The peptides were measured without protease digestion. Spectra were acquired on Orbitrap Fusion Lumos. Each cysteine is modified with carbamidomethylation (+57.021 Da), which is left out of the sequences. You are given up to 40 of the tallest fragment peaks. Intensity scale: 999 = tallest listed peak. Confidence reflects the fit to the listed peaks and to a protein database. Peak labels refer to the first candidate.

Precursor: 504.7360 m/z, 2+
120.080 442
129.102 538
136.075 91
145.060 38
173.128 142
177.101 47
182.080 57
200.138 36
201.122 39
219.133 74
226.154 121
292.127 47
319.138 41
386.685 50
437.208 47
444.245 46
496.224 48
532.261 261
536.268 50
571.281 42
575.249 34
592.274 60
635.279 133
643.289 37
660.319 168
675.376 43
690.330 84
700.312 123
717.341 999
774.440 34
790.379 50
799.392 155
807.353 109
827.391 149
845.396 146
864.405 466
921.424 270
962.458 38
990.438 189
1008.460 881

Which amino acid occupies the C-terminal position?
Y, that is, tyrosine.

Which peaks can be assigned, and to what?
182.08 y1 +Y | 319.14 y2 +H | 532.26 y4 +GR | 660.32 y5 +Q | 717.34 y6 +G | 864.41 y7 +F | 921.42 y8 +G | 145.06 b2 +SG | 292.13 b3 +F | 690.33 b7 | 827.39 b8 +H | 643.29 y5-NH3 | 700.31 y6-NH3 | 799.39 a8 | 496.22 parent-NH3(2+) | 1008.46 parent | 120.08 imm(F) | 136.08 imm(Y)

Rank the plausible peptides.
SGFGQGRHY, 99%